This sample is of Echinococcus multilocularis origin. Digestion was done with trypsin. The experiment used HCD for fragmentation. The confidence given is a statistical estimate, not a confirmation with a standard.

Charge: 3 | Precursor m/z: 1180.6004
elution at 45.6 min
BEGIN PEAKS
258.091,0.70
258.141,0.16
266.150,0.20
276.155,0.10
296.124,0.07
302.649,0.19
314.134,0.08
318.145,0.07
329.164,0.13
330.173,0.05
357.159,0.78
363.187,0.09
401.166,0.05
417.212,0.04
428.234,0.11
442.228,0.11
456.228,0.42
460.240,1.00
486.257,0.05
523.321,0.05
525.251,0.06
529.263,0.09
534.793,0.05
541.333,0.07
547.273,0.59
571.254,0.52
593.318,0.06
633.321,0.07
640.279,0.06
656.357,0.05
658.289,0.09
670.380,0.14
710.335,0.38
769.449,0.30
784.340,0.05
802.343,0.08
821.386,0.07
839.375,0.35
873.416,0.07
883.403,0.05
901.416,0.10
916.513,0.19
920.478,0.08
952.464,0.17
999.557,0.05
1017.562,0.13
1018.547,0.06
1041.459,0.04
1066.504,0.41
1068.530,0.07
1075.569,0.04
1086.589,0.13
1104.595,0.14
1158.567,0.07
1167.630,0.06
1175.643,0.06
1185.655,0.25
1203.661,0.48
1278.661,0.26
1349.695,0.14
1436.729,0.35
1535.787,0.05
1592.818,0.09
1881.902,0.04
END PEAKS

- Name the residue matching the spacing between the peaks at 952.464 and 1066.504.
  Observed difference: 114.040. Matching residue: asparagine (N). Residue mass: 114.043.

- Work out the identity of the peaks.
  - internal-PC[Carbamidomethyl], 258.091
- y2, 276.155
- internal-PSE-H2O, 296.124
- internal-PSE, 314.134
- internal-VPC[Carbamidomethyl], 357.159
- y3, 363.187
- internal-SPSE, 401.166
- y4-H2O, 442.228
- internal-VPC[Carbamidomethyl]V, 456.228
- y4, 460.240
- internal-KEEV, 486.257
- b5-H2O, 523.321
- y5-H2O, 529.263
- b5, 541.333
- y5, 547.273
- internal-PC[Carbamidomethyl]VVD, 571.254
- internal-PC[Carbamidomethyl]VVDS, 658.289
- b6, 670.380
- y6, 710.335
- b7, 769.449
- y7, 839.375
- b8, 916.513
- y8, 952.464
- b9-H2O, 999.557
- b9, 1017.562
- y9, 1066.504
- b10-H2O, 1086.589
- b10, 1104.595
- b11-H2O, 1185.655
- b11, 1203.661
- y11, 1278.661
- y12, 1349.695
- y13, 1436.729
- y14, 1535.787
- y15, 1592.818
- y18, 1881.902

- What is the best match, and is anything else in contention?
  #1 LGIKEEVFTSVPC[Carbamidomethyl]VVDSSGVSAVINLEYSPSEK (99%)